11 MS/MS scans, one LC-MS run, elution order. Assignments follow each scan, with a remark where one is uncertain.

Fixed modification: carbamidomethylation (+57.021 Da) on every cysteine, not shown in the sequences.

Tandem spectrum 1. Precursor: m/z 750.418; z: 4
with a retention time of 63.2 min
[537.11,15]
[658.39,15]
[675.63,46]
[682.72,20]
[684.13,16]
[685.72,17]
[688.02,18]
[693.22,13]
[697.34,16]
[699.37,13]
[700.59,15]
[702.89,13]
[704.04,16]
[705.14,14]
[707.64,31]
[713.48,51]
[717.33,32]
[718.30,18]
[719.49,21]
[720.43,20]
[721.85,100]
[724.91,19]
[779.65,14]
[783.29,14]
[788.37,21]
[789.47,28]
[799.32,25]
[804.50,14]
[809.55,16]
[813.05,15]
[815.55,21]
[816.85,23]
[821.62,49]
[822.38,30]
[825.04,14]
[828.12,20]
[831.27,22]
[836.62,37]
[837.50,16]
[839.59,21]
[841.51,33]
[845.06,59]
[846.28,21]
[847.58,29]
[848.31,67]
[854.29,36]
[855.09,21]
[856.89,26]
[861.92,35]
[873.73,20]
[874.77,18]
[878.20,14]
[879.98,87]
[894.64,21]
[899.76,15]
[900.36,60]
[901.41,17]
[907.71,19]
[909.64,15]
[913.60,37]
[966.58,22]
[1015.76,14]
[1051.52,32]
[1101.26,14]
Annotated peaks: 847.58 (y7), 816.85 (y14^2), 909.64 (y16^2), 1015.76 (y18^2), 854.29 (y23^3), 783.29 (b7), 841.51 (b16^2), 836.62 (b23^3 or y15-18^2)
ID: DGKHVVFGKVIQGKSTVRTIENLETKN isolated at M+1
Confidence: 0.98
Modified residues: none; Matched intensity: 12%; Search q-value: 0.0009; Observed mass: 2997.643 Da (M+1 peak)

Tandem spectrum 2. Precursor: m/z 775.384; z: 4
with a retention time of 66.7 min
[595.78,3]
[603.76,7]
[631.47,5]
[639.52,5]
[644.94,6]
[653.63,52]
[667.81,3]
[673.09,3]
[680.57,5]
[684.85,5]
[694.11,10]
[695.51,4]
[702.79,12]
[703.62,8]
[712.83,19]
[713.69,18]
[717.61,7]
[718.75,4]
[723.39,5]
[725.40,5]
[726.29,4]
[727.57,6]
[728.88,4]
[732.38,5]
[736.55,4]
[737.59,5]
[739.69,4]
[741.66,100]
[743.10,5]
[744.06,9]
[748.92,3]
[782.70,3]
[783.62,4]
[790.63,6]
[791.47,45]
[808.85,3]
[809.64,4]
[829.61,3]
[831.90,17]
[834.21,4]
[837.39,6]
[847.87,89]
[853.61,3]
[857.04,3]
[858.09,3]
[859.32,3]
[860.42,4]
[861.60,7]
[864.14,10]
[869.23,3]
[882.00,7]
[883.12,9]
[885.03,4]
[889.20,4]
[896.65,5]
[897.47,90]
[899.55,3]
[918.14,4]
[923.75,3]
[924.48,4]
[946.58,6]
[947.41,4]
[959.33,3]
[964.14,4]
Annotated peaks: none made
ID: no reliable match
Observed mass: 3097.507 Da

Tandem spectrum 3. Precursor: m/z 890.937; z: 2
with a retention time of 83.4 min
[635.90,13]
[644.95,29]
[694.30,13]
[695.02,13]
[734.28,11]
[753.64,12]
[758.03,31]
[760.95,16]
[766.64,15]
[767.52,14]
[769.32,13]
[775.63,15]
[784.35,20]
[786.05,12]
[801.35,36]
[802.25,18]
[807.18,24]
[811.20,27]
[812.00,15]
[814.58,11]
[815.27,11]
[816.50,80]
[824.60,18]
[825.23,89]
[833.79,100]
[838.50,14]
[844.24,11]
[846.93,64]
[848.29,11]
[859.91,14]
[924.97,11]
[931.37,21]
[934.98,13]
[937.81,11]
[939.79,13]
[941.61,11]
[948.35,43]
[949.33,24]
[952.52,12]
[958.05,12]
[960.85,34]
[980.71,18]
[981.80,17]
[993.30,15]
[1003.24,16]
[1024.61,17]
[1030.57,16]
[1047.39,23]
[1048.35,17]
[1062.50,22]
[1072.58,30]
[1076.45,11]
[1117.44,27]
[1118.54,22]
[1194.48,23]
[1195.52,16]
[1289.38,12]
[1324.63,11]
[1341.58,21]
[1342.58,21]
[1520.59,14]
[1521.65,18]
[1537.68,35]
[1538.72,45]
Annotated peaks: 801.35 (y9), 948.35 (y10), 1047.39 (y11), 1194.48 (y12), 1341.58 (y13), 1537.68 (y15), 769.32 (y15^2), 833.79 (y16^2), 734.28 (b6), 1117.44 (b9), 931.37 (y10-17), 952.52 (a8), 1521.65 (a15), 802.25 (y9 13C), 949.33 (y10 13C), 1048.35 (y11 13C), 1118.54 (b9 13C), 1195.52 (y12 13C), 1342.58 (y13 13C)
ID: DKPVFFVFHGGSGSSVN
Confidence: 0.99
Modified residues: none; Matched intensity: 35%; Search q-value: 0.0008; Observed mass: 1779.859 Da

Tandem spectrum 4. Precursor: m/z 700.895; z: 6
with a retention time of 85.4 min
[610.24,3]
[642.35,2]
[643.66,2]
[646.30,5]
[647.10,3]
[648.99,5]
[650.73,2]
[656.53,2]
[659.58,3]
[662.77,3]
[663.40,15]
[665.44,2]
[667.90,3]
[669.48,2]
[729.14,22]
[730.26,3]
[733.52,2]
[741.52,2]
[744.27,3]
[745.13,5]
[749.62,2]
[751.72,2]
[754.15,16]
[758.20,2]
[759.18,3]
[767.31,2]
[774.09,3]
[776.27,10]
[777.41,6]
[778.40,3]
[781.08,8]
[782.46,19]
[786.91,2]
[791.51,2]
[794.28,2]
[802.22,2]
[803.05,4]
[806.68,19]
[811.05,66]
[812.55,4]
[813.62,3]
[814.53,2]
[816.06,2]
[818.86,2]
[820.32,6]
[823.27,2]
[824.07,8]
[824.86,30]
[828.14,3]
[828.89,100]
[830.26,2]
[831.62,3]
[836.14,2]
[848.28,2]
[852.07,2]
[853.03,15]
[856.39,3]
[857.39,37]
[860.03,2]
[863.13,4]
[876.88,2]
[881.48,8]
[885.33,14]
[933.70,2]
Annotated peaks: 729.14 (y18^3), 824.07 (y20^3), 663.40 (b6), 776.27 (b7), 777.41 (b7 13C)
ID: DGKSFQLLANNVDSKLREDLERLKKIQTHRGLRHAL isolated at M+1
Confidence: 0.80
Observed mass: 4199.326 Da (M+1 peak)

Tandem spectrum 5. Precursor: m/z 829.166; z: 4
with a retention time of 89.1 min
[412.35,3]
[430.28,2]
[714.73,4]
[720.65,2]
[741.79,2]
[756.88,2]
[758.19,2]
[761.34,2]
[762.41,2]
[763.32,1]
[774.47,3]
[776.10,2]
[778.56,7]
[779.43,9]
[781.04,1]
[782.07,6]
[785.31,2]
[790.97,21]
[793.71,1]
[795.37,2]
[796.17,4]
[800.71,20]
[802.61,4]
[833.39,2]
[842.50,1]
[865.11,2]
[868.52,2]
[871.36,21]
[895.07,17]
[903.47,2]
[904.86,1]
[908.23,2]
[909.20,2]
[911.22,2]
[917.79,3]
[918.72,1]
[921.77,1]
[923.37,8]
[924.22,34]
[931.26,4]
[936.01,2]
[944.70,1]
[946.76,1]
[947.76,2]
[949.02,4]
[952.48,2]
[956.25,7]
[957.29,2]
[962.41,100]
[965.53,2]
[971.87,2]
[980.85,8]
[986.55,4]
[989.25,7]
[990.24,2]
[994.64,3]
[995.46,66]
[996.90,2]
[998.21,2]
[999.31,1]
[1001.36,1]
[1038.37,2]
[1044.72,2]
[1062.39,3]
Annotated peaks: 761.34 (y7), 430.28 (b4), 986.55 (y9-18)
ID: DSKVDSALETQFAAGRLYAVVSSRPGQSGRC isolated at M+1
Confidence: 0.65
Observed mass: 3312.635 Da (M+1 peak)

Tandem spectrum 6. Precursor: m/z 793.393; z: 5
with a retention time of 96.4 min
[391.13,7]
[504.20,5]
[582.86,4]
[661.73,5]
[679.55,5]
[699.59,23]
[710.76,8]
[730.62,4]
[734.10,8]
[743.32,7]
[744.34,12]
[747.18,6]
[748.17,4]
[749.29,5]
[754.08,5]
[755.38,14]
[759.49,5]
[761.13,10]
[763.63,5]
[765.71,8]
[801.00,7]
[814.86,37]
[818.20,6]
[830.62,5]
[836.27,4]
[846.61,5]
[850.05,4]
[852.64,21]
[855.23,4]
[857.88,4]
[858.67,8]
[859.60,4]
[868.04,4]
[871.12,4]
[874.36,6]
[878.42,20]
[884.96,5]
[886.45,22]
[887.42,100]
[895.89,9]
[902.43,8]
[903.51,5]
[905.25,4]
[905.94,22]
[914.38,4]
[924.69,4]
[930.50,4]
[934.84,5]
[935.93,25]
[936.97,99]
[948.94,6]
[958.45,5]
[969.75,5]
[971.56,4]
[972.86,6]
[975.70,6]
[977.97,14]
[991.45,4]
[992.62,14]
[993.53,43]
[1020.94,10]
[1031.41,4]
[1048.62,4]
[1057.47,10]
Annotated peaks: 971.56 (y8), 878.42 (y15^2), 814.86 (y21^3), 852.64 (y22^3), 905.94 (y23^3), 977.97 (y25^3), 1020.94 (y26^3), 902.43 (b8), 1031.41 (b9), 744.34 (y6-17 or y19^3), 761.13 (b13^2 or y6), 903.51 (b8 13C)
ID: DKLVGEFIESECIN(+0.98)PTFIIGHPQM(+15.99)MSPLAKYHRS isolated at M+1
Confidence: 0.75
Next best: DKLVGEFIESECINPTFIIGHPQM(+15.99)MSPLAKYHRS isolated at M+2 [0.05]; DKLVGEFIESECINPTFIIGHPQMM(+15.99)SPLAKYHRS isolated at M+2 [0.05]
Observed mass: 3961.929 Da (M+1 peak)

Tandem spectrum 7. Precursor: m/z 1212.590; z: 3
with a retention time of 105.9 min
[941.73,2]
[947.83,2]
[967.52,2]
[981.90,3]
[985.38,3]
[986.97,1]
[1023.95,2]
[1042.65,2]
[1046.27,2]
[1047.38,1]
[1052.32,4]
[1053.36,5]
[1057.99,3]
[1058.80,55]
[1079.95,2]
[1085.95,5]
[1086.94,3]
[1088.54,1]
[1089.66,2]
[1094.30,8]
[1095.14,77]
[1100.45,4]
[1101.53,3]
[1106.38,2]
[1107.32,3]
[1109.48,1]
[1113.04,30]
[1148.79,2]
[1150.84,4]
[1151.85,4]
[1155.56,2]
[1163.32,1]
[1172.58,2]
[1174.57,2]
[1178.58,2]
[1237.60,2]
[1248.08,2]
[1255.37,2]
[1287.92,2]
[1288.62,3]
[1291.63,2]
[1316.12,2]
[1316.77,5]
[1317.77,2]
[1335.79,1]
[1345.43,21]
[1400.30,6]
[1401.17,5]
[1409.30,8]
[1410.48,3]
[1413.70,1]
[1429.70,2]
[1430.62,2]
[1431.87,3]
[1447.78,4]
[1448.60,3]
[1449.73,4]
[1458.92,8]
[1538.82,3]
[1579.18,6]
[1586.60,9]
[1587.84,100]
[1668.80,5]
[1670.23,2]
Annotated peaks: 1095.14 (y21^2), 1151.85 (y22^2), 1237.60 (y24^2), 1345.43 (y27^2), 1409.30 (y28^2), 1458.92 (y29^2), 1538.82 (y30^2), 1058.80 (y31^3), 1668.80 (y32^2), 1113.04 (y32^3), 1447.78 (b14), 1448.60 (b14 13C)
ID: DALYPCVQGGTTAIPGAFGCGKTVISQSLSKYSN(+0.98)S
Confidence: 0.45
Next best: DALYPCVQGGTTAIPGAFGCGKTVISQSLSKYSNS isolated at M+1 [0.30]; DALYPCVQGGTTAIPGAFGCGKTVISQ(+0.98)SLSKYSNS [0.10]
A deamidated peptide is hard to tell from a heavier isotope of the unmodified one.
Observed mass: 3634.748 Da

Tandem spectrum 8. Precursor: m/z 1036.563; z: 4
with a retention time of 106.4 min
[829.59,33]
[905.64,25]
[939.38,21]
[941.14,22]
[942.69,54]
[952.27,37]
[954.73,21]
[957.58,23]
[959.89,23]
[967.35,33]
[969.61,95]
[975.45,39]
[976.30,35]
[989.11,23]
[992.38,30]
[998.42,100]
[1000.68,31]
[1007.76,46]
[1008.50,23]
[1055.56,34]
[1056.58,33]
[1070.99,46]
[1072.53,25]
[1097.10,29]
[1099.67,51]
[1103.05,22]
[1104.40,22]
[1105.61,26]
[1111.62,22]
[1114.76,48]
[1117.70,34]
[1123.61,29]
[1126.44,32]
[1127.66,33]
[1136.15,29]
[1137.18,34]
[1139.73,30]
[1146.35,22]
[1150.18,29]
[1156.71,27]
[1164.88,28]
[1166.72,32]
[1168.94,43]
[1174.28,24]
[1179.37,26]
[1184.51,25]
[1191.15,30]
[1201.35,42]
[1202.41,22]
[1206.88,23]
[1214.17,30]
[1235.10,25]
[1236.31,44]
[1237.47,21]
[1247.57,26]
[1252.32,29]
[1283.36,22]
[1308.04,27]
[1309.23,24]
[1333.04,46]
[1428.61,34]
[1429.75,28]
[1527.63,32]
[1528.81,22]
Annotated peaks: 975.45 (y9), 1072.53 (y19^2), 1136.15 (y20^2), 829.59 (y22^3), 1308.04 (y23^2), 952.27 (b8), 1428.61 (b12), 1527.63 (b13), 1252.32 (b21^2), 1184.51 (y11-17 or a10), 1429.75 (b12 13C), 1528.81 (b13 13C)
ID: DRGYISPYFITDVKSQKVEFENPLILLSEKKVSAVQ isolated at M+2
Confidence: 0.90
Modified residues: none; Matched intensity: 17%; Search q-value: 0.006; Observed mass: 4142.223 Da (M+2 peak)

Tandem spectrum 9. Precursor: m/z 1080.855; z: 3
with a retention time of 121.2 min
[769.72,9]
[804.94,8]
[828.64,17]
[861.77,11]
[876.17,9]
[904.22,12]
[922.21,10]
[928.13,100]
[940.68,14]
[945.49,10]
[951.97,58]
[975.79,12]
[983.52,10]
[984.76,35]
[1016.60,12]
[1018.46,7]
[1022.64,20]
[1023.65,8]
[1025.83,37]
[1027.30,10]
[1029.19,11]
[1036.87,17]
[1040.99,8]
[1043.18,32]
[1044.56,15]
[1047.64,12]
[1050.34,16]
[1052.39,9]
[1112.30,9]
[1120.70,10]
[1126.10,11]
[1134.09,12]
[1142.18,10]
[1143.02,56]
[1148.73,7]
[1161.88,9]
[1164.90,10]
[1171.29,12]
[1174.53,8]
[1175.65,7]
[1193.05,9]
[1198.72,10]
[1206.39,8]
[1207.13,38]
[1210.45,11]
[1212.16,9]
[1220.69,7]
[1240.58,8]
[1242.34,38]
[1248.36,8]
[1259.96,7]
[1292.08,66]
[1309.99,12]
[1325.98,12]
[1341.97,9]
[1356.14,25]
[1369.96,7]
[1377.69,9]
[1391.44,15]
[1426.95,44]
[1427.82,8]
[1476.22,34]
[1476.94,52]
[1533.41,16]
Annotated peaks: 1120.70 (y12), 876.17 (b15^2), 940.68 (b16^2), 975.79 (b17^2), 1025.83 (b18^2), 1171.29 (b21^2), 804.94 (b22^3), 1242.34 (b23^2), 828.64 (b23^3), 1292.08 (b24^2), 1391.44 (b26^2), 928.13 (b26^3), 1426.95 (b27^2), 1476.22 (b28^2), 984.76 (b28^3)
ID: DFFN(+0.98)GKEPCKSINPDEAVAYGAAVQAAVLTG
Confidence: 0.60
Next best: DFFNGKEPCKSIN(+0.98)PDEAVAYGAAVQAAVLTG [0.15]
The fragments leave the site open.
Observed mass: 3239.543 Da

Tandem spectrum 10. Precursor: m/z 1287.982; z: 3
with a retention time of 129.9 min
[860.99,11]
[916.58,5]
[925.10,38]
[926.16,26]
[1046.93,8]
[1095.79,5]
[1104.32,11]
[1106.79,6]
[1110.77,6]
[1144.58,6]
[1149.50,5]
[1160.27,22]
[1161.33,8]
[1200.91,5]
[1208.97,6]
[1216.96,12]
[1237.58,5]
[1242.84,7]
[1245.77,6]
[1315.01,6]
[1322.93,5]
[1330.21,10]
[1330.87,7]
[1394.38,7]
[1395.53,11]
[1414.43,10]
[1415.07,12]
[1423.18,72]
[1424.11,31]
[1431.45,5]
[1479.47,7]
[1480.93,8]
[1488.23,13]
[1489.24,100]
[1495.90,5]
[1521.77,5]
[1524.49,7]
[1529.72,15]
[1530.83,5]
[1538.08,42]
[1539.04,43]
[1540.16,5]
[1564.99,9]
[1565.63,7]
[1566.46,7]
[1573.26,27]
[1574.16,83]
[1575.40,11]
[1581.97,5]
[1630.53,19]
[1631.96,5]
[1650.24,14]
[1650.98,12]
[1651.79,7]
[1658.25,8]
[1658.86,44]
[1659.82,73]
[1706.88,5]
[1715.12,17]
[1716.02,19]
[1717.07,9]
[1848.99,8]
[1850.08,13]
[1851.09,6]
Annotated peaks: 860.99 (y14^2), 1848.99 (y15), 925.10 (y15^2), 1160.27 (y20^2), 1216.96 (y21^2), 1330.21 (y23^2), 1394.38 (y24^2), 1423.18 (y25^2), 1488.23 (y26^2), 1538.08 (y27^2), 1573.26 (y28^2), 1658.25 (y30^2), 1715.12 (y31^2), 1650.24 (b30^2)
ID: DFGLIGLAVMGQNLILNGADKGFTVCCYNRTTSRV isolated at M+1
Confidence: 0.55
Next best: DFGLIGLAVMGQNLILN(+0.98)GADKGFTVCCYNRTTSRV [0.25]; DFGLIGLAVMGQNLILNGADKGFTVCCYN(+0.98)RTTSRV [0.05]
A deamidated peptide is hard to tell from a heavier isotope of the unmodified one.
Observed mass: 3860.924 Da (M+1 peak)

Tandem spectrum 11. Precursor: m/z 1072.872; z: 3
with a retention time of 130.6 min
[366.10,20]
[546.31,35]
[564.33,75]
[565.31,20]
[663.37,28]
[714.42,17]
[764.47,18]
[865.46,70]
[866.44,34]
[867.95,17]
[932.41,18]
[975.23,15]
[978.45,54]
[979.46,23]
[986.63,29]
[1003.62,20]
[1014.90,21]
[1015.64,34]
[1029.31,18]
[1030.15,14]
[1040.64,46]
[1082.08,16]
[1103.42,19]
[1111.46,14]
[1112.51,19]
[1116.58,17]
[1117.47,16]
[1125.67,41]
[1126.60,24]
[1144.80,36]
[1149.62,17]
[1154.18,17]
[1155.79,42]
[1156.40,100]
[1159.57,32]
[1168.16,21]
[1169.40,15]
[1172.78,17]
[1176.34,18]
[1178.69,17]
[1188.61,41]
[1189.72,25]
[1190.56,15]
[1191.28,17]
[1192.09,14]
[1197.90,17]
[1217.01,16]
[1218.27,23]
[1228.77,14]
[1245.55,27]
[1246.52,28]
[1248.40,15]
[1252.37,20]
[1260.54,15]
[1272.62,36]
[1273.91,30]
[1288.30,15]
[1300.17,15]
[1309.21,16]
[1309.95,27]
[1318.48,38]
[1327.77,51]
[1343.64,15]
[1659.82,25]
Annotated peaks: 366.10 (y3), 564.33 (y5), 663.37 (y6), 764.47 (y7), 865.46 (y8), 978.45 (y9), 1125.67 (y10), 1272.62 (y11), 1659.82 (y15), 986.63 (y18^2), 1014.90 (y19^2), 1252.37 (y24^2), 714.42 (b6), 932.41 (b8), 1003.62 (b9), 1188.61 (b11), 1245.55 (b12), 546.31 (y5-18), 1218.27 (b23-18^2), 565.31 (y5 13C), 866.44 (y8 13C), 979.46 (y9 13C), 1126.60 (y10 13C), 1189.72 (b11 13C)
ID: DKPFLLSMANAGPNTN(+0.98)GSQFFITTVPTPHL
Confidence: 0.80
Next best: DKPFLLSMANAGPNTNGSQ(+0.98)FFITTVPTPHL [0.10]; DKPFLLSMANAGPN(+0.98)TNGSQFFITTVPTPHL [0.05]
The fragments leave the site open.
Observed mass: 3215.594 Da

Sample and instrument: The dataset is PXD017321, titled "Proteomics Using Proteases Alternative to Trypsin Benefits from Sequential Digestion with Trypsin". Material from Schizosaccharomyces pombe OY26 was analysed. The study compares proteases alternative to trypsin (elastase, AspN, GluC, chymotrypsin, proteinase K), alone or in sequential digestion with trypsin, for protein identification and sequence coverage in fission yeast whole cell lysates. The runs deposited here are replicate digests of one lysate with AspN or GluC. Recorded for this sample: strain: oy26; material: whole cell lysate; extract: in-gel digest with AspN. Digestion: Asp-N. Spectra were recorded on LTQ Orbitrap Elite using CID fragmentation. Low-resolution MS/MS; allow 0.5 m/z on fragment masses.